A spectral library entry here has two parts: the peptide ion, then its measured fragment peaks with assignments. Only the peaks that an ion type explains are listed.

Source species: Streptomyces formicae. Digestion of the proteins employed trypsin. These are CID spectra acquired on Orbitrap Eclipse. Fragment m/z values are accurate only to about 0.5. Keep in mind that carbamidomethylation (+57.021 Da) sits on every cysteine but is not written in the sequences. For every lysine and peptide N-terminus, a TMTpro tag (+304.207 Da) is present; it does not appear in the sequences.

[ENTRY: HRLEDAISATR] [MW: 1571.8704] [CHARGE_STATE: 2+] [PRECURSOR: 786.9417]
#mz|relative abundance|Annotation
442.3|2|b1
570.4|2|a2
598.4|4|b2
600.4|3|y6-H2O
618.4|91|y6
619.4|10|y6 iso1
649.4|3|b9^2
733.4|12|y7
734.3|2|y7 iso1
777.9|21|p-H2O^2
840.5|10|b4
938.5|5|b5-NH3
955.5|100|b5
956.5|10|b5 iso1
975.5|7|y9
1026.6|2|b6
1139.7|4|b7
1208.7|2|b8-H2O
1226.7|2|b8
1297.7|2|b9
1380.8|4|b10-H2O
1398.8|11|b10
1399.8|3|b10 iso1
Reliability: firm, 99%

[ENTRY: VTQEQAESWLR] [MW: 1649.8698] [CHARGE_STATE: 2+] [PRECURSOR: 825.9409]
#mz|relative abundance|Annotation
376.3|12|a1
404.3|28|b1
561.3|39|y4
633.4|7|b3
690.4|5|y5
761.5|12|y6
762.4|19|b4
816.9|33|p-H2O^2
889.5|22|y7
961.7|6|b6
1018.5|13|y8
1090.6|47|b7
1091.6|5|b7 iso1
1146.6|19|y9
1147.6|7|y9 iso1
1159.6|11|b8-H2O
1177.6|13|b8
1247.6|100|y10
1248.6|20|y10 iso1
1345.7|10|b9-H2O
1346.6|12|b9-NH3
1347.6|5|b9-NH3 iso1
1363.7|5|b9
1476.8|18|b10
Reliability: firm, 99%

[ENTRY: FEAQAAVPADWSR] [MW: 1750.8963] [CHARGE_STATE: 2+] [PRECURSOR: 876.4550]
#mz|relative abundance|Annotation
448.2|41|y3
452.3|11|b1
553.4|3|a2
581.4|17|b2
652.4|15|b3
714.3|8|y6-NH3
731.4|77|y6
732.3|7|y6 iso1
780.4|24|b4
830.4|16|y7
851.5|25|b5
867.4|12|p-H2O^2
901.4|15|y8
922.5|45|b6
923.4|5|b6 iso1
972.5|18|y9
993.6|7|a7
1021.6|100|b7
1022.6|9|b7 iso1
1083.6|5|y10-NH3
1100.5|14|y10
1171.6|33|y11
1300.6|24|y12
1301.7|2|y12 iso1
1304.7|40|b10
1305.6|7|b10 iso1
1577.8|4|b12
Reliability: firm, 99%

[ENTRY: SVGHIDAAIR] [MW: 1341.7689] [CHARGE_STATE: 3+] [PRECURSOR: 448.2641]
#mz|relative abundance|Annotation
175.1|3|y1
343.3|100|b4^2
359.2|3|y3
398.2|10|y7^2
399.8|22|b5^2
430.3|17|y4
431.2|5|y4 iso1
442.3|16|p-H2O^3
457.3|14|b6^2
491.4|5|b2
528.3|10|b8^2 or y5-NH3
545.3|57|y5
546.3|9|y5 iso1
548.3|31|b3
549.4|4|b3 iso1
658.4|33|y6
659.4|8|y6 iso1
685.4|11|b4
Reliability: firm, 99%